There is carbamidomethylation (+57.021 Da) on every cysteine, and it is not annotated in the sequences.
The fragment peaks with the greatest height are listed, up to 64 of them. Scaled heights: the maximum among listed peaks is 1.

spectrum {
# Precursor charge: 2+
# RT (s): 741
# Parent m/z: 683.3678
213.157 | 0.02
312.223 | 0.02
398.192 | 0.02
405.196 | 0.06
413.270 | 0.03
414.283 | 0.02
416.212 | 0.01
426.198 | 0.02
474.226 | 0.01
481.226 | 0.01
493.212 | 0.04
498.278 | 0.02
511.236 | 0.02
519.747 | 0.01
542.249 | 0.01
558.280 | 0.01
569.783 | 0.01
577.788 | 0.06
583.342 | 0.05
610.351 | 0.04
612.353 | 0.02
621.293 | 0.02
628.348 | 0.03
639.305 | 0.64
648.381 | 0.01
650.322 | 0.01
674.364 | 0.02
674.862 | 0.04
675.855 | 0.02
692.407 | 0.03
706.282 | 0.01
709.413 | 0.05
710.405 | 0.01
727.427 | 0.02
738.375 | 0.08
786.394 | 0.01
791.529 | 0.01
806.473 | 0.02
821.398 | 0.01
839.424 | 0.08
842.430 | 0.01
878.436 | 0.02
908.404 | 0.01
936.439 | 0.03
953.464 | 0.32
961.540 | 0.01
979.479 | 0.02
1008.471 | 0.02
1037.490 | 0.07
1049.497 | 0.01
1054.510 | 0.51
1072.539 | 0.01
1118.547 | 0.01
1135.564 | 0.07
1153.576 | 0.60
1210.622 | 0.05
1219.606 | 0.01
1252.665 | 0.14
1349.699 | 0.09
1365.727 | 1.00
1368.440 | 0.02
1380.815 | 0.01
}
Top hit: IVVTNTVPHEEK
Chance of being right: 0.99
Mods: none
Mass error: -6.5 ppm
Intensity explained: 85%
From protein: ribose-phosphate diphosphokinase (PDIGIT_LOCUS12339, A0A9W4UQL1)
Position in protein: 271-282
Organism: Periconia digitata
Residues the ladder does not order: none
Fragment matches: 213.16 = b2, 312.22 = b3, 405.20 = y3, 413.27 = b4, 416.21 = VTNT internal, 542.25 = y4, 610.35 = b6-H2O, 621.29 = y5-H2O, 639.31 = y5, 674.36 = prec-H2O(2+), 674.86 = prec-NH3(2+), 709.41 = b7-H2O, 710.41 = b7-NH3, 727.43 = b7, 738.38 = y6, 806.47 = b8-H2O, 821.40 = y7-H2O, 839.42 = y7, 936.44 = y8-NH3, 953.46 = y8, 961.54 = b9, 1037.49 = y9-NH3, 1054.51 = y9, 1135.56 = y10-H2O, 1153.58 = y10, 1219.61 = b11, 1252.67 = y11, 1365.73 = prec

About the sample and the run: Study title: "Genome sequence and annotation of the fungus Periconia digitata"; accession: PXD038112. Source organism: Periconia digitata. The sample: strain: Y3 (CNCM I-4278); material: mycelium. Proteins were digested with trypsin. For these measurements the instrument was timsTOF Pro.